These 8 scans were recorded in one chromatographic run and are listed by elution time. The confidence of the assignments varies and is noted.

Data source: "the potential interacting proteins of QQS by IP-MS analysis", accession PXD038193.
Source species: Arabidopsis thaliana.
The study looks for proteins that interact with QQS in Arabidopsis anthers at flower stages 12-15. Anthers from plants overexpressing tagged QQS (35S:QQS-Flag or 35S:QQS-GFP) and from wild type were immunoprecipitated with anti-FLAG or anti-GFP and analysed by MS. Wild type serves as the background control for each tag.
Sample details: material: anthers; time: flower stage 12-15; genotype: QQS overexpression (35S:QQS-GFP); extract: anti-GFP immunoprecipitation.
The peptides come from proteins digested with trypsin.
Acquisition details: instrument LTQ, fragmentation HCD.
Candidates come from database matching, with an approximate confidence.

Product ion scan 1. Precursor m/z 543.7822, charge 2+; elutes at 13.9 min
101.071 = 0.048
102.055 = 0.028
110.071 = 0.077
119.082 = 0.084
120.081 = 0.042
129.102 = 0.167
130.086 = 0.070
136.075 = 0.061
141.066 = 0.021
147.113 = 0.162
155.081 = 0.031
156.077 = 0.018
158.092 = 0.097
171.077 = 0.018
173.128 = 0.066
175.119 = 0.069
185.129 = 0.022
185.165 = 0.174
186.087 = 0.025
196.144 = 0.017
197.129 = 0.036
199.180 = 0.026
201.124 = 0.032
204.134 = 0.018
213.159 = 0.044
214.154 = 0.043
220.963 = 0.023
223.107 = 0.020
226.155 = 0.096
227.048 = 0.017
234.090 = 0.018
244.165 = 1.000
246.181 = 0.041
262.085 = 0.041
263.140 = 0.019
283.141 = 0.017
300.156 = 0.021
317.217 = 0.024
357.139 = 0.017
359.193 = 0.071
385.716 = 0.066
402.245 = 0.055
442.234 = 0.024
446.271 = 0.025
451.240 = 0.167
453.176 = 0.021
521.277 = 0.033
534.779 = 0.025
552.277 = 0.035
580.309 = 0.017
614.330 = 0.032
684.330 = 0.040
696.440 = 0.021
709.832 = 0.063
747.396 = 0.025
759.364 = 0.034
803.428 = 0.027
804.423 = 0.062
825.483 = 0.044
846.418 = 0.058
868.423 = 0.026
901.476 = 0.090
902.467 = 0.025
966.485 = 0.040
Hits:
1. TC(+57.02)ESIHIVK (prob. 80%)
2. NAPGSDVSAIR (prob. 10%)
More than one sequence is compatible with the scan.
Peak annotations under the best match:
147.113 → y1 +K
246.181 → y2 +V
696.440 → y6
825.483 → y7 +E
262.085 → b2 +TC(+57.02)
129.102 → y1-H2O
130.086 → y1-NH3
234.090 → a2
534.779 → p-H2O(2+)
102.055 → imm E
110.071 → imm H

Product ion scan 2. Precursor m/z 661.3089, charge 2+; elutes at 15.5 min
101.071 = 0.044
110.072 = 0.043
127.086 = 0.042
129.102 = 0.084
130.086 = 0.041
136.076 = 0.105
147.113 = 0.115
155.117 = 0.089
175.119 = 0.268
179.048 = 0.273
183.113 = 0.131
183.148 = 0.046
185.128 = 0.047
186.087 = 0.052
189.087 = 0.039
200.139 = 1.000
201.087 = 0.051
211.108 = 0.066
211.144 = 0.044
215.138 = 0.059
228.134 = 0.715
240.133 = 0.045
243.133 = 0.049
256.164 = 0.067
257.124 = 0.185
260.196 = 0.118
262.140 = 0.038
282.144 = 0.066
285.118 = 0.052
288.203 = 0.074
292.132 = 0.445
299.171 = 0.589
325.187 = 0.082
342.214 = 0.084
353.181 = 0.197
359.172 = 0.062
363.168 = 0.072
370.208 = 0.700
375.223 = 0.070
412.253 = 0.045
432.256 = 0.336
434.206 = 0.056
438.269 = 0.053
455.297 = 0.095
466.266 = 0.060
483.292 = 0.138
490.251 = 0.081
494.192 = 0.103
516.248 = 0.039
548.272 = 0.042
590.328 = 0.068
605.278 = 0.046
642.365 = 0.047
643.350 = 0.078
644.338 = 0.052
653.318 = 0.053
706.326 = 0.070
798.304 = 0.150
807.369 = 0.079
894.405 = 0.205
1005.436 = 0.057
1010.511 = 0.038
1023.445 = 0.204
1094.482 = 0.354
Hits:
1. NLAESTTDDDLK (prob. 99%)
Peak annotations:
147.113 → y1 +K
260.196 → y2 +L
375.223 → y3 +D
490.251 → y4 +D
605.278 → y5 +D
706.326 → y6 +T
807.369 → y7 +T
894.405 → y8 +S
1023.445 → y9 +E
1094.482 → y10 +A
228.134 → b2 +NL
299.171 → b3 +A
129.102 → y1-H2O
130.086 → y1-NH3
1005.436 → y9-H2O
211.108 → b2-NH3
282.144 → b3-NH3
200.139 → a2
185.128 → int(LA)
189.087 → int(ST)
201.087 → int(AE)

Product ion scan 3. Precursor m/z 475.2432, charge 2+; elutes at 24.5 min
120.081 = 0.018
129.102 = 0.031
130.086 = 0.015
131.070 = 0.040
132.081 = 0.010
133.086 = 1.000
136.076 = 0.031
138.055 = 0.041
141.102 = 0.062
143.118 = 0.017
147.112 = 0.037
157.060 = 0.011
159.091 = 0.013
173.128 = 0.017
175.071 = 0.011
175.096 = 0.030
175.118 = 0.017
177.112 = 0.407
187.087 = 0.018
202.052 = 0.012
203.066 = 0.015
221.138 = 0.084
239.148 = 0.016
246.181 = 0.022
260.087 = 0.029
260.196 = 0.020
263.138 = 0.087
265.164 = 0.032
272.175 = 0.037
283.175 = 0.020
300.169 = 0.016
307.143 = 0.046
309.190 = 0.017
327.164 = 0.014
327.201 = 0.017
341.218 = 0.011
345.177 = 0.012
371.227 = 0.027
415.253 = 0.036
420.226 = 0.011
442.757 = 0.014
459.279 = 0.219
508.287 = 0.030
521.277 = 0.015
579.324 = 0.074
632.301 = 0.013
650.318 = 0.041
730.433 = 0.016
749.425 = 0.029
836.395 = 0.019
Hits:
1. LWETIC(+57.02)K (prob. 90%)
Peak annotations:
147.112 → y1 +K
307.143 → y2 +C(+57.02)
420.226 → y3 +I
521.277 → y4 +T
650.318 → y5 +E
836.395 → y6 +W
300.169 → b2 +LW
129.102 → y1-H2O
130.086 → y1-NH3
632.301 → y5-H2O
272.175 → a2
159.091 → imm W

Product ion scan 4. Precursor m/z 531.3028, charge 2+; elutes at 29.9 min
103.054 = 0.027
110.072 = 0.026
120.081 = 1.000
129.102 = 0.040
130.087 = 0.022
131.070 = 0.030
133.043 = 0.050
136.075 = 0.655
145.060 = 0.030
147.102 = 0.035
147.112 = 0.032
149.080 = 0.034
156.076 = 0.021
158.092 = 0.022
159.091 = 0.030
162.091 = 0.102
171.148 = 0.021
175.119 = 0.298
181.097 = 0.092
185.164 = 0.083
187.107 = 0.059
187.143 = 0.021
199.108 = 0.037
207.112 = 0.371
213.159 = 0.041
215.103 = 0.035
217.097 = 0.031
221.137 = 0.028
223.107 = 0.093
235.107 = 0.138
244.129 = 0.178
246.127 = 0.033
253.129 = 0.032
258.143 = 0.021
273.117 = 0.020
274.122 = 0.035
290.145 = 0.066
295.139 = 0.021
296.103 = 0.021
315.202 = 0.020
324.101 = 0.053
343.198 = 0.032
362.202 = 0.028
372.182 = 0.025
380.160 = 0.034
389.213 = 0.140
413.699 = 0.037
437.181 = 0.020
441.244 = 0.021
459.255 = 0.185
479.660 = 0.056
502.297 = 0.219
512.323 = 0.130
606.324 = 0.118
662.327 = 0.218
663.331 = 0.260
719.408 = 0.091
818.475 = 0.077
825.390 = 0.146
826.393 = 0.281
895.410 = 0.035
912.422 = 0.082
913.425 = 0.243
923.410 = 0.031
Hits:
1. SGVVLFPSQK (prob. 99%)
Peak annotations:
147.112 → y1 +K
362.202 → y3 +SQ
459.255 → y4 +P
606.324 → y5 +F
719.408 → y6 +L
818.475 → y7 +V
145.060 → b2 +SG
244.129 → b3 +V
343.198 → b4 +V
129.102 → y1-H2O
130.087 → y1-NH3
258.143 → y2-NH3
441.244 → y4-H2O
315.202 → a4
120.081 → imm F

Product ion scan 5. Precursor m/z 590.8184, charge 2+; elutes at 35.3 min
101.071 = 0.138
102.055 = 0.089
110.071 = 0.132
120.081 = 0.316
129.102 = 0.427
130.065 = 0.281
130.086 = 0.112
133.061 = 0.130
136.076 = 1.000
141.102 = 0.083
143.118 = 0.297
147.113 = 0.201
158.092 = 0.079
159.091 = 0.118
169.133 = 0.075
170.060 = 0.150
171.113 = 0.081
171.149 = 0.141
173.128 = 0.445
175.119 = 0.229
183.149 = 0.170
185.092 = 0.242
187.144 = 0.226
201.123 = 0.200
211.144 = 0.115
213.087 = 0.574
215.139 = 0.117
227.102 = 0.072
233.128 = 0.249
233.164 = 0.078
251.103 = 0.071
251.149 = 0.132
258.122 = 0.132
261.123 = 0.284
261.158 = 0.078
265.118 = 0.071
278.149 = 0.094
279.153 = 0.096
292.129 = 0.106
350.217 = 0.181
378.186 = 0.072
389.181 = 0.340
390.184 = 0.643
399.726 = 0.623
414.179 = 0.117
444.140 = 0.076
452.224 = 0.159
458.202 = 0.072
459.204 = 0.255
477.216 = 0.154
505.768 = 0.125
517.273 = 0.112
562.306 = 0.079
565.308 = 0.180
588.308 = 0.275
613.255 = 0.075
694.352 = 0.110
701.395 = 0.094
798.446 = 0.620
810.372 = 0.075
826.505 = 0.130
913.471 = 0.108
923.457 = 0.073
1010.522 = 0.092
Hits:
1. GLPDPLAVNER (prob. 99%)
Peak annotations:
175.119 → y1 +R
517.273 → y4 +VNE
588.308 → y5 +A
701.395 → y6 +L
798.446 → y7 +P
399.726 → y7(2+)
913.471 → y8 +D
1010.522 → y9 +P
505.768 → y9(2+)
562.306 → y10(2+) +L
171.113 → b2 +GL
158.092 → y1-NH3
143.118 → a2
102.055 → imm E
Probable second peptide in the scan: IHVPEGYDYELYNR, 3+, precursor 589.95. Ions: b2 251.149, b3 350.217, y3 452.224, y4 565.308, y5 694.352

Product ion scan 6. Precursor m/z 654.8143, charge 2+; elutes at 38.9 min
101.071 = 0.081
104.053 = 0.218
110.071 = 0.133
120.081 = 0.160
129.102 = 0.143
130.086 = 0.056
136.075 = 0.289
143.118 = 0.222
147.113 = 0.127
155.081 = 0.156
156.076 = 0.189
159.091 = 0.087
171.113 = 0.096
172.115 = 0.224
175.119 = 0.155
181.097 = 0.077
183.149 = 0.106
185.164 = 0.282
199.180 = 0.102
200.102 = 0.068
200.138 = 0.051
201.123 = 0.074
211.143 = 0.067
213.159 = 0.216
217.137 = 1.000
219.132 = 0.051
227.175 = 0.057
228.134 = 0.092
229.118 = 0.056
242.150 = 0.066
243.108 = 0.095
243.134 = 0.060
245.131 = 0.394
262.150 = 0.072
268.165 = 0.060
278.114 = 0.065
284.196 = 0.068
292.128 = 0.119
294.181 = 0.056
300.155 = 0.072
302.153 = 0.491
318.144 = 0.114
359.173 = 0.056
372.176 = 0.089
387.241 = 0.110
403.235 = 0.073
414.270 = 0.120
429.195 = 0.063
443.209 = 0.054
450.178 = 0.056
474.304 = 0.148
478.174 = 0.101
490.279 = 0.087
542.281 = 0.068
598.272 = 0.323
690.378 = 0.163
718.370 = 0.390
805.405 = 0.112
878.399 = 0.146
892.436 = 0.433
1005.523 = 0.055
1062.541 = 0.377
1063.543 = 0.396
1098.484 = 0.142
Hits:
1. LPGYC(+57.02)PMPAFR (prob. 99%)
Peak annotations:
175.119 → y1 +R
490.279 → y4 +PAF
718.370 → y6 +PM
878.399 → y7 +C(+57.02)
1098.484 → y9 +GY
598.272 → y10(2+) +P
211.143 → b2 +LP
268.165 → b3 +G
183.149 → a2
318.144 → int(PGY)
478.174 → int(PGYC(+57.02))
104.053 → imm M
120.081 → imm F
136.075 → imm Y
Probable second peptide in the scan: MLGISDTDLVSR, 2+, precursor 653.84. Ions: b2 245.131, y2 262.150, b3 302.153, y4 474.304, y6 690.378, y7 805.405, y8 892.436, y9 1005.523, y10 1062.541

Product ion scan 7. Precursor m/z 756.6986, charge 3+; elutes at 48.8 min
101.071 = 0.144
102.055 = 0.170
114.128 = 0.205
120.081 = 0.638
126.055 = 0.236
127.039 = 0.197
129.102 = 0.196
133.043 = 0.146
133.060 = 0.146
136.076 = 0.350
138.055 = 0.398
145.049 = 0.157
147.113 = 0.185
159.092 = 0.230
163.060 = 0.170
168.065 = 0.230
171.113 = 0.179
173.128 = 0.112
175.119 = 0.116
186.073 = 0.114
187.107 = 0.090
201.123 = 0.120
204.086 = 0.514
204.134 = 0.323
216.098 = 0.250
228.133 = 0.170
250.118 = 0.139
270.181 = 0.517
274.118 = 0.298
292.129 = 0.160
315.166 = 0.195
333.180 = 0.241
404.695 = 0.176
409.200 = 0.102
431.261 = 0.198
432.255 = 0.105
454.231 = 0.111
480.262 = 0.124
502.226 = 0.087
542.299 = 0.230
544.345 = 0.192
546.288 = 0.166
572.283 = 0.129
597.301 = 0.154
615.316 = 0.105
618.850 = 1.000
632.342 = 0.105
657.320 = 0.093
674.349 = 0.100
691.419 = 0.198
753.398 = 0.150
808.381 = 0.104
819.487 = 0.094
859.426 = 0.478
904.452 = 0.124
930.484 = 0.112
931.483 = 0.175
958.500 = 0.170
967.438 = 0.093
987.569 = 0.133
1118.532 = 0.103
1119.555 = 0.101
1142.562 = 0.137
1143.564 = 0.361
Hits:
1. GSFINISQMTAC(+57.02)VGQQNVEGK (prob. 99%)
Peak annotations:
147.113 → y1 +K
204.134 → y2 +G
333.180 → y3 +E
546.288 → y5 +NV
674.349 → y6 +Q
859.426 → y8 +GQ
958.500 → y9 +V
1118.532 → y10 +C(+57.02)
292.129 → b3 +GSF
632.342 → b6 +INI
129.102 → y1-H2O
187.107 → y2-NH3
315.166 → y3-H2O
657.320 → y6-NH3
274.118 → b3-H2O
502.226 → b5-NH3
615.316 → b6-NH3
101.071 → imm Q
102.055 → imm E
120.081 → imm F
133.043 → imm C(cam)

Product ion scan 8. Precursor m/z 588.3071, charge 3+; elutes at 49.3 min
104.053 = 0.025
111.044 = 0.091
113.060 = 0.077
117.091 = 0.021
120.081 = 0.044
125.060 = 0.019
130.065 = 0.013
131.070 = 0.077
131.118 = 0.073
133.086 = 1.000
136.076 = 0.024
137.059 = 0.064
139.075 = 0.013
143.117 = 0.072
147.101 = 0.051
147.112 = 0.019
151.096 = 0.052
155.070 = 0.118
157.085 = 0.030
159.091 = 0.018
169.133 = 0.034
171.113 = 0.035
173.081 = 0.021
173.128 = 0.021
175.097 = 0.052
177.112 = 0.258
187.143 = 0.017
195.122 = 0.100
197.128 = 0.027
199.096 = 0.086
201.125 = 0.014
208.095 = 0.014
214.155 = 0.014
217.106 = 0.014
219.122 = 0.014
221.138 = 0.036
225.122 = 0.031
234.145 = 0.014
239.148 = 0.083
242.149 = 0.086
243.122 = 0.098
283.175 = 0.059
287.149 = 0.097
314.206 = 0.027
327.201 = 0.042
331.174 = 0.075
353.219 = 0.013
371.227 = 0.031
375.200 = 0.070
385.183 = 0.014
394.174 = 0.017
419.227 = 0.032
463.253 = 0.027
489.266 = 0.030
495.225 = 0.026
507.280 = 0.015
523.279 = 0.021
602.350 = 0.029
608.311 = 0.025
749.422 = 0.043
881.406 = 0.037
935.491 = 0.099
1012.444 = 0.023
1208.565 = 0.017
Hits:
1. AVSLLAPVMGSEITC(+57.02)SK (prob. 90%)
Peak annotations:
147.112 → y1 +K
234.145 → y2 +S
394.174 → y3 +C(+57.02)
495.225 → y4 +T
608.311 → y5 +I
881.406 → y8 +GSE
1012.444 → y9 +M
1208.565 → y11 +PV
171.113 → b2 +AV
371.227 → b4 +SL
353.219 → b4-H2O
143.117 → a2
104.053 → imm M